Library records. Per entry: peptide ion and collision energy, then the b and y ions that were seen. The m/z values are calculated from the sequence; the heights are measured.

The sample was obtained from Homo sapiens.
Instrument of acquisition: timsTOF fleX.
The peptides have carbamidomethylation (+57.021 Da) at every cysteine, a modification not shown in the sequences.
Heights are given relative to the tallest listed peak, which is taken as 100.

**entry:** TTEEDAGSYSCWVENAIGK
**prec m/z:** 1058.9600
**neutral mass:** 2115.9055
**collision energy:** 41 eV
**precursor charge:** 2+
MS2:
1) 502.298: 11 <y_5>
2) 576.215: 71 <b_5>
3) 631.341: 83 <y_6>
4) 647.252: 61 <b_6>
5) 730.409: 100 <y_7>
6) 791.305: 52 <b_8>
7) 916.489: 52 <y_8>
8) 954.369: 31 <b_9>
9) 1041.401: 42 <b_10>
10) 1076.519: 26 <y_9>
11) 1163.551: 42 <y_10>

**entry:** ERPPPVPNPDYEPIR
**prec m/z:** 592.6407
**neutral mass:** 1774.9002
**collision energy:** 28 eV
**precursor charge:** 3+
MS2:
1) 289.158: 48 <b_5(2+)>
2) 383.204: 34 <b_3>
3) 385.256: 21 <y_3>
4) 445.224: 83 <y_7(2+)>
5) 550.772: 36 <y_9(2+)>
6) 676.378: 100 <b_6>
7) 677.362: 16 <y_5>
8) 745.886: 28 <y_13(2+)>
9) 792.389: 24 <y_6>
10) 887.473: 27 <b_8>
11) 889.441: 35 <y_7>
12) 1003.484: 21 <y_8>
13) 1100.537: 27 <y_9>

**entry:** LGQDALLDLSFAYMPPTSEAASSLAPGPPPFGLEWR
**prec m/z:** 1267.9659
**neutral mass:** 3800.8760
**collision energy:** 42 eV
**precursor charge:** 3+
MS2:
1) 414.198: 72 <b_4>
2) 490.241: 43 <y_3>
3) 549.790: 100 <y_9(2+)>
4) 626.827: 86 <y_11(2+)>
5) 662.346: 82 <y_12(2+)>
6) 939.515: 43 <b_9>
7) 941.478: 73 <y_18(2+)>
8) 1026.547: 39 <b_10>
9) 1098.573: 52 <y_9>
10) 1132.571: 82 <y_22(2+)>
11) 1173.615: 30 <b_11>
12) 1198.091: 79 <y_23(2+)>
13) 1252.647: 41 <y_11>
14) 1323.684: 23 <y_12>
15) 1407.715: 23 <b_13>
16) 1538.756: 69 <b_14>